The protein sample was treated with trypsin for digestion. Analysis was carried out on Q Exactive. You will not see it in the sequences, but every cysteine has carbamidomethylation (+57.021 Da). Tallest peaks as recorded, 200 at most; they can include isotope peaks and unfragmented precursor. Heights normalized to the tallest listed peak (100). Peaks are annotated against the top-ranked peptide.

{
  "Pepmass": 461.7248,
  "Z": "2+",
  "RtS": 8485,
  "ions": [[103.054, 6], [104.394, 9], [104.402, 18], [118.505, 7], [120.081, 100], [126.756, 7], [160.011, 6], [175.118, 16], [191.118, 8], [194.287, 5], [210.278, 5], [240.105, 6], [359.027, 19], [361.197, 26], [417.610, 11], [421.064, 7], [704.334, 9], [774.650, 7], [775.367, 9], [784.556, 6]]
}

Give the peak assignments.
175.12 y1; 361.20 y2; 704.33 y5; 775.37 y6; 191.12 a2; 120.08 immonium F

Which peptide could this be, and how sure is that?
FADLDWR
Reliability: firm, 99%

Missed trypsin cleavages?
None present.

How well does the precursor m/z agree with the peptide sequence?
By calculation the m/z is 461.7245, which means an error of +0.6 ppm.

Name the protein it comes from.
Glutathione S-transferase (L490_1744, A0ABR4RDK6), residues 202 to 208.